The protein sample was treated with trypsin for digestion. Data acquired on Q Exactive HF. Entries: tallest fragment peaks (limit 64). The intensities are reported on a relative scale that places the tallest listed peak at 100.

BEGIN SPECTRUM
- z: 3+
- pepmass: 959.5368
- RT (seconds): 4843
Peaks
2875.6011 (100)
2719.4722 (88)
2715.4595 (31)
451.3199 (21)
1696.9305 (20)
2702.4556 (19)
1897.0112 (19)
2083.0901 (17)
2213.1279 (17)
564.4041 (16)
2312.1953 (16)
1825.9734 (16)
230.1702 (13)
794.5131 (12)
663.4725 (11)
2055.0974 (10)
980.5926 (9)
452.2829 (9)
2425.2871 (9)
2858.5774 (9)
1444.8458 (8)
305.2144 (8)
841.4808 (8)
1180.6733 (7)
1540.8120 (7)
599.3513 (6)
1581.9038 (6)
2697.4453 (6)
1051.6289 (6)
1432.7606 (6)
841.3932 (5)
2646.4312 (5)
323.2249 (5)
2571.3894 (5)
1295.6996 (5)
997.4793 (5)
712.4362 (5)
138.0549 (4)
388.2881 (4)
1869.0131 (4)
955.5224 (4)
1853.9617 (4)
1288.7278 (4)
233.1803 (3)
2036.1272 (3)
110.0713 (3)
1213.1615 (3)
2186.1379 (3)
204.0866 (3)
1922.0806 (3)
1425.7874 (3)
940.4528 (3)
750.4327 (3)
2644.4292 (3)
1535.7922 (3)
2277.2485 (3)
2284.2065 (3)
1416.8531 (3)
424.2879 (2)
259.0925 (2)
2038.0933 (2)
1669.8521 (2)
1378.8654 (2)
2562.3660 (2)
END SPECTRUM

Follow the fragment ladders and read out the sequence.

The precursor, m/z 959.5368 with charge state 3+, has neutral mass 2875.589 Da.

y ladder from the C-terminus, baseline water + proton = 19.018:
y1 451.3199: +432.3021 = K(+304.21)
y2 564.4041: +113.0842 = L/I
y3 663.4725: +99.0684 = V
y4 794.5131: +131.0406 = M
y5 980.5926: +186.0795 = W
y6 1051.6289: +71.0363 = A
y7 1180.6733: +129.0444 = E
y8 1295.6996: +115.0263 = D
y9 1432.7606: +137.0610 = H
y11 1922.0806: +489.3200 = a gap that may be G + K(+304.21) (this step gives no order)
y12 2036.1272: +114.0466 = N
From the final y ion to the whole peptide (MH+): 840.47 = an unassigned stretch

Reading the b ions from the N-terminus, with a proton (1.007) as the start:
b1 452.2829: +451.2756 = F with the terminal +304.21
b2 599.3513: +147.0684 = F
b3 712.4362: +113.0849 = L/I
b4 841.4808: +129.0446 = E
b5 955.5224: +114.0416 = N
b7 1444.8458: +489.3234 = a gap that may be G + K(+304.21) (this step gives no order)
b8 1581.9038: +137.0580 = H
b9 1696.9305: +115.0267 = D
b10 1825.9734: +129.0429 = E
b11 1897.0112: +71.0378 = A
b12 2083.0901: +186.0789 = W

So far the sequence reads (+304.21)-FFLEN<gap 489.3234>HDEAWMVLK(+304.21), with masses in place of the unread parts. Read L as L or I.

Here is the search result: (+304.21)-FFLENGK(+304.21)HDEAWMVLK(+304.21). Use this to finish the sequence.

489.3234 = GK(+304.21) (calculated 489.324)
Calculated mass 2875.588 Da; observed 2875.589 Da.

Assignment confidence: 99%
Explained peaks:
mz,ion
110.0713,Imm-H
305.2144,cleaved tag
424.2879,a1
451.3199,y1
452.2829,b1
564.4041,y2
599.3513,b2
663.4725,y3
712.4362,b3
794.5131,y4
841.4808,b4
955.5224,b5
980.5926,y5
1051.6289,y6
1180.6733,y7
1213.1615,y15 2+
1295.6996,y8
1416.8531,a7
1432.7606,y9
1444.8458,b7
1581.9038,b8
1696.9305,b9
1825.9734,b10
1869.0131,a11
1897.0112,b11
1922.0806,y11
2036.1272,y12
2055.0974,a12
2083.0901,b12